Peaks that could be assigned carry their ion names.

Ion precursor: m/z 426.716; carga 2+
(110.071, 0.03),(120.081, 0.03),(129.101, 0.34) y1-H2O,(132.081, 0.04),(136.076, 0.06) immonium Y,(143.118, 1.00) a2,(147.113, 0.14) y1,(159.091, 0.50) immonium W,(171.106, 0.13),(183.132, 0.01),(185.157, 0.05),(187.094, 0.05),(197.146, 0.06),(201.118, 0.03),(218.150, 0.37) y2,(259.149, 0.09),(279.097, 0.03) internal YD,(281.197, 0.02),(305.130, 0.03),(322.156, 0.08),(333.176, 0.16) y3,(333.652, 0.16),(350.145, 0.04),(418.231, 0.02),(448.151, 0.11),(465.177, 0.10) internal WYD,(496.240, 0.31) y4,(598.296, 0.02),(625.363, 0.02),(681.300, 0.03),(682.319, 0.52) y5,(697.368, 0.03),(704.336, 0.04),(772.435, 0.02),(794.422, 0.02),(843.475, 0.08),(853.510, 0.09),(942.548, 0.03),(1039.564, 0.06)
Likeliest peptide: GLWYDAK [very strong, 99%]
Theoretical neutral mass: 851.4178 Da
Bond coverage: 5 of 6
Specificity: one end was not made by the enzyme
Stretches of unproven order: G1-L2

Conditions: Proteins were proteolysed with trypsin.